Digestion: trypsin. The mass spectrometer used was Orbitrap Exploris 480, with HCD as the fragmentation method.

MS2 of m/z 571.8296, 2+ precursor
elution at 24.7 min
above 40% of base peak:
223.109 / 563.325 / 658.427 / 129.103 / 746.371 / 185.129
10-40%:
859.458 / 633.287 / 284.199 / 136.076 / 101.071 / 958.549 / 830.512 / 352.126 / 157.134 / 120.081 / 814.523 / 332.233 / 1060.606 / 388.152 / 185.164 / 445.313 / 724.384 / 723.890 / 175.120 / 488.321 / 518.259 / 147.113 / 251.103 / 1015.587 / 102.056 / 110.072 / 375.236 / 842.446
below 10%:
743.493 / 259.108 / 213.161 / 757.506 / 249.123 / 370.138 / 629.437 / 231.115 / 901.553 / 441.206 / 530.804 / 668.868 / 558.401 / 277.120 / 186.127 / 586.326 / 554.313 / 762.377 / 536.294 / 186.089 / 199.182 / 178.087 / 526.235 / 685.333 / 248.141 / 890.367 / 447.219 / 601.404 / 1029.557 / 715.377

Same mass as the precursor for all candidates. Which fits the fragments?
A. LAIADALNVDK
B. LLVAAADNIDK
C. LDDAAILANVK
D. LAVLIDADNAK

Answer: D (LAVLIDADNAK).

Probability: 0.99
Explained peaks: 129.103 is y1-H2O | 147.113 is y1 | 157.134 is a2 | 185.129 is b2 | 284.199 is b3 | 447.219 is y4 | 518.259 is y5 | 633.287 is y6 | 746.371 is y7 | 859.458 is y8 | 1029.557 is y10
Another precursor seems to contribute: SYQFETESNALIGKK, charge 3, m/z 572.30; its peaks: 251.103 is b2 | 332.233 is y3 | 445.313 is y4 | 526.235 is b4 | 558.401 is y5 | 629.437 is y6 | 830.512 is y8 | 1060.606 is y10